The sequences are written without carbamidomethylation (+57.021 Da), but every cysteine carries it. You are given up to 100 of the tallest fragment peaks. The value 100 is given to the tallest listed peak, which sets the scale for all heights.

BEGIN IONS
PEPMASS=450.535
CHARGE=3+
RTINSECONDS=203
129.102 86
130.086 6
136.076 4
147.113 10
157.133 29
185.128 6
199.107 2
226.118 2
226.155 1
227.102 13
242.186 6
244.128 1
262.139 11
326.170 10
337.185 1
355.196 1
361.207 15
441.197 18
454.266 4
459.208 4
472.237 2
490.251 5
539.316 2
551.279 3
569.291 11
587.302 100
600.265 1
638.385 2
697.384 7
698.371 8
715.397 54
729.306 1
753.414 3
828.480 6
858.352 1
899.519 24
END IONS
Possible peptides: {"YTNLEEHCQR": "85%"}
Mods: only the fixed ones; Intensity explained: 2%; Bonds covered: 3 of 9; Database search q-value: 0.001
Ions assigned:
imm. Y 136.076
y4 600.265
y5 729.306
y6 858.352

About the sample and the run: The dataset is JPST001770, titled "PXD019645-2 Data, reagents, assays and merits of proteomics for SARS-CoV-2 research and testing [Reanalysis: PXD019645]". The protease here was trypsin. Acquired on Orbitrap Fusion Lumos.